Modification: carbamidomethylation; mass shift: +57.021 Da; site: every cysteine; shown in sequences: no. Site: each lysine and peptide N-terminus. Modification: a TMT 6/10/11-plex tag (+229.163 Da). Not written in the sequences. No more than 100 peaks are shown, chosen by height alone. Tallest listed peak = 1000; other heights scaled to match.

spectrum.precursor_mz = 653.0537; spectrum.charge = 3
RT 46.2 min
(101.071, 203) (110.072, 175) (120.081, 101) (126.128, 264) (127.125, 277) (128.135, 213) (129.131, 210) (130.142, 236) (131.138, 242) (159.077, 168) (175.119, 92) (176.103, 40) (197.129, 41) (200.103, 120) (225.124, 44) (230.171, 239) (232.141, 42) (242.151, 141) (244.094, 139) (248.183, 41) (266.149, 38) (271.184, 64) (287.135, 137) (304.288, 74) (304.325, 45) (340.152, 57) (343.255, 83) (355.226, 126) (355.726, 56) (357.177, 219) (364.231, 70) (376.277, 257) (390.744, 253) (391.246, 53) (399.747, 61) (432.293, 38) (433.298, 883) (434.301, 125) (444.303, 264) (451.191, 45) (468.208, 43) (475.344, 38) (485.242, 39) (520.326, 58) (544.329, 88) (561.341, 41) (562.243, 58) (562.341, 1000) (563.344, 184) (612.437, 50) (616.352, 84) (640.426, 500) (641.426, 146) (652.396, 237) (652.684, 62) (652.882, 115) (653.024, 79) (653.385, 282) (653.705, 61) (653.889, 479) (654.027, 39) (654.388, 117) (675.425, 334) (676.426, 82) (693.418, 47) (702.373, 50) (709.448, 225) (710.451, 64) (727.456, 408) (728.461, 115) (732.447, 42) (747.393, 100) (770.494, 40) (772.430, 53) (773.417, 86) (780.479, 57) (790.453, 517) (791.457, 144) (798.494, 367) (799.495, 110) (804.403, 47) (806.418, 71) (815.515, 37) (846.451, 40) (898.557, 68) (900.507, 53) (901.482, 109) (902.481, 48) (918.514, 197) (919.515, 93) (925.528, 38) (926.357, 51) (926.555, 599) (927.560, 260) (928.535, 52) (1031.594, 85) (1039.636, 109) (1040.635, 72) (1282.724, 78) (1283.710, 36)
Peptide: LTPVSAQLQDIEGK
Assignment confidence: 99%
Modified residues: only the fixed ones; Chemical formula: C81[13C]8H151N19[15N]2O27; Monoisotopic mass: 1956.1297 Da; Bonds covered: 12 of 13; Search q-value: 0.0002; Measured neutral mass: 1956.139 Da
Assigned peaks:
immonium Q	101.07
reporter	126.13
reporter	127.13
reporter	128.14
reporter	129.13
reporter	130.14
reporter	131.14
int. SA	159.08
int. PV	197.13
int. AQ	200.10
intact tag	230.17
int. QL	242.15
int. QD	244.09
int. SAQ	287.14
b1	343.26
int. LQD	357.18
y1	376.28
y2	433.30
y2 13C	434.30
b2	444.30
y3-H2O	544.33
y3	562.34
y3 13C	563.34
b4	640.43
b4 13C	641.43
y4	675.43
y4 13C	676.43
b5-H2O	709.45
b5-H2O 13C	710.45
b5	727.46
b5 13C	728.46
b6-H2O	780.48
y5	790.45
y5 13C	791.46
b6	798.49
b6 13C	799.50
a7	898.56
y6-H2O	900.51
y6-NH3	901.48
y6-NH3 13C	902.48
y6	918.51
y6 13C	919.52
b7	926.56
b7 13C	927.56
y7	1031.59
b8	1039.64
b8 13C	1040.64
b10	1282.72

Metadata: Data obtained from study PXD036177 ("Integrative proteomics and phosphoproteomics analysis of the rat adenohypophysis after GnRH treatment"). The sample comes from Rattus norvegicus. The sample: material: adenohypophysis; multiplexed conditions: negative control and GnRH (gonadorelin) treated. The peptides result from digestion with trypsin. Instrument = Q Exactive HF; fragmentation = HCD.